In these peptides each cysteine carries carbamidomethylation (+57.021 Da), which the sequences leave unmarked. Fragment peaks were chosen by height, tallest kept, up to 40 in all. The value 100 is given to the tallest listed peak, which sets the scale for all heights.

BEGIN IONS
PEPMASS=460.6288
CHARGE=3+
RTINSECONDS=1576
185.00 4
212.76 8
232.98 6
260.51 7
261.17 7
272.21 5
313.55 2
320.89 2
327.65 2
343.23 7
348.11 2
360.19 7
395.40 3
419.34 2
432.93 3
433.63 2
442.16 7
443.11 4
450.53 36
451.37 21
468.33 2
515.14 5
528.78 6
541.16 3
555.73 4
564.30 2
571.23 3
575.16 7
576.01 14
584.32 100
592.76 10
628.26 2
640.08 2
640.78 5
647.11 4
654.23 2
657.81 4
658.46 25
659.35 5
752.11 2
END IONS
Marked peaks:
- y12++, 584.32
- b5++, 212.76
Rank 1: VIGPGKEAIVAVVK 90%
Modified residues: none; Mass error: +7.1 ppm; Bonds covered: 2 of 13; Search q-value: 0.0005; Species: Trichococcus patagoniensis; Measured neutral mass: 1378.865 Da; Residues the ladder does not order: V1-I2, G3-G5, K6-K14

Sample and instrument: The sample under study is from Trichococcus patagoniensis. Conditions of this sample: strain: DSM 18806T; material: cells; treatment: growth at 0 °C; extract: French press lysate, in-gel tryptic digest; fraction: gel slice c. The protein sample was treated with trypsin for digestion. The peptide ions were fragmented by CID; the mass spectrometer was LTQ Orbitrap. Expect fragment mass errors of up to 0.5 m/z.